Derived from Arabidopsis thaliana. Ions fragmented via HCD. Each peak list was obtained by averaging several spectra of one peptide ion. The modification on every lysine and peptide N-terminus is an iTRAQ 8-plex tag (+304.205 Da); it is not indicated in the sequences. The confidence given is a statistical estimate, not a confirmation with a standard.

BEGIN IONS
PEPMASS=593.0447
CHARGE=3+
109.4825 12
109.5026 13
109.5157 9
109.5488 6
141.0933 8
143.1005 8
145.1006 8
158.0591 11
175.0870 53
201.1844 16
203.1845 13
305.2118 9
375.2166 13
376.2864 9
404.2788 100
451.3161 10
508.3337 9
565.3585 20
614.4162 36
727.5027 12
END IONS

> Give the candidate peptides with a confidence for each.
VPLILGIW[Oxidation]GGK (prob. 99%)

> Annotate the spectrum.
451.3161 (y1), 508.3337 (y2), 565.3585 (y3), 404.2788 (b1), 614.4162 (b3), 727.5027 (b4), 376.2864 (a1), 305.2118 (whole tag)

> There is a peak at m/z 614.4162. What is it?
That's b3 at m/z 614.4162, in other words the first 3 residues (VPL), charge 1+.

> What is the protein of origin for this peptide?
Ribulose bisphosphate carboxylase/oxygenase activase, chloroplastic (RCA, P10896), residues 157 to 167.